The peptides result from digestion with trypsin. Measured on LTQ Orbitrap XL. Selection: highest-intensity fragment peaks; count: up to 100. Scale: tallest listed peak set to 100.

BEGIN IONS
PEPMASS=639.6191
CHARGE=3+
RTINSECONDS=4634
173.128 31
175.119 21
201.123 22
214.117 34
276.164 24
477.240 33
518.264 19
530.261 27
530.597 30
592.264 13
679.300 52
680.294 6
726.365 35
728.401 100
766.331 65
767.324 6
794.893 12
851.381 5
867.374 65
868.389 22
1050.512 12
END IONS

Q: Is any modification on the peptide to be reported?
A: No, none to report.

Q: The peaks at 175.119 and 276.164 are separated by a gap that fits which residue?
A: Spacing 101.045 -> threonine (T), residue mass 101.048.

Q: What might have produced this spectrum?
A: VTSFSEEAAQTSSDSNTR
How sure: very high, 99%
Lower-ranked matches: nothing close

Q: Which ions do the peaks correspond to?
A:
867.374,y8+
766.331,y7+
679.300,y6+
477.240,y4+
173.128,a2+
276.164,y2+
201.123,b2+
175.119,y1+
592.264,y5+
851.381,b8+